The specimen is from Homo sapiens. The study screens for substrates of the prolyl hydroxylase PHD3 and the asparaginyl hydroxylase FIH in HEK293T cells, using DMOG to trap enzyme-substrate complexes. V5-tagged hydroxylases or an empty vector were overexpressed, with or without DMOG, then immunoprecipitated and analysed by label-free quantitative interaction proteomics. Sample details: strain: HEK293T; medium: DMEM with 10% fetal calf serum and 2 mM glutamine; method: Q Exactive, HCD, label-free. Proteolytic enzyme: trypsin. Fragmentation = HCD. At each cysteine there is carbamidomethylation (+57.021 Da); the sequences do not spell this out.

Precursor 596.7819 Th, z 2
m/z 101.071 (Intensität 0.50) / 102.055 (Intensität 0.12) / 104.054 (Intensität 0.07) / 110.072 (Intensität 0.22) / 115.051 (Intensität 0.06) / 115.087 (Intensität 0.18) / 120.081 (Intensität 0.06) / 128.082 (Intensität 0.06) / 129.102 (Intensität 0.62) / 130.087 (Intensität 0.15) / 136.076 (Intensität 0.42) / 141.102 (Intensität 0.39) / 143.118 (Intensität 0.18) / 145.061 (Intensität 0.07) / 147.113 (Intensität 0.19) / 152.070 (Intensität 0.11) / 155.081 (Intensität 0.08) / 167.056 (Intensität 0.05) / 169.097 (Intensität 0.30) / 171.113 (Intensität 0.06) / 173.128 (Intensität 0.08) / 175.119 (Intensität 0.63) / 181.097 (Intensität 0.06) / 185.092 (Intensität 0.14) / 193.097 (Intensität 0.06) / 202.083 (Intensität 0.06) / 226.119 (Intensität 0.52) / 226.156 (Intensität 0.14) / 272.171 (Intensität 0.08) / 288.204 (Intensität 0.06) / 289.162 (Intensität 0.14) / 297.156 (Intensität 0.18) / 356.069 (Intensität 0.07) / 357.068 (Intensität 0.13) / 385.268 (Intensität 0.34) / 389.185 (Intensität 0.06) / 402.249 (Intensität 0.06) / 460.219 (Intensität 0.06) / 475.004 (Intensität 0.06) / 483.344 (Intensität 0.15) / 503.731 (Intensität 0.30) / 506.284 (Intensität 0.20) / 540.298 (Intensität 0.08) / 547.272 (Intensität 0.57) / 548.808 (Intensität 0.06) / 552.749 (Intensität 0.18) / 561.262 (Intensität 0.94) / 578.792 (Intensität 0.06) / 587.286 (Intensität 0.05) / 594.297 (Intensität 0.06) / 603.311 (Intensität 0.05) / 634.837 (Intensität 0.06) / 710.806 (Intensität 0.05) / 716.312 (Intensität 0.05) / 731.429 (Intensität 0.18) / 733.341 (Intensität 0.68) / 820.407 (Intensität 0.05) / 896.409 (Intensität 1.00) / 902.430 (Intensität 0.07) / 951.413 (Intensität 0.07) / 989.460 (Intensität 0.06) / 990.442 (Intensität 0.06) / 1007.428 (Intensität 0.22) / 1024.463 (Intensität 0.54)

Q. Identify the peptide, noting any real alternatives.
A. APQYGNCLNR (0.99)

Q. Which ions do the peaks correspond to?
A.
101.071	immonium Q
136.076	immonium Y
141.102	a_2
169.097	b_2
175.119	y_1
226.119	int PQ
289.162	y_2
297.156	b_3
389.185	int PQY
402.249	y_3
460.219	b_4
552.749	y_9-NH3^2
561.262	y_9^2
716.312	y_6-NH3
733.341	y_6
896.409	y_7
1007.428	y_8-NH3
1024.463	y_8

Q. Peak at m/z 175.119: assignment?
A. Assignment for m/z 175.119: y_1, i.e. the last residue (R), charge 1+.

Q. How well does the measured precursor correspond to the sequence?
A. That is an error of +3.1 ppm, since the calculated m/z is 596.7800.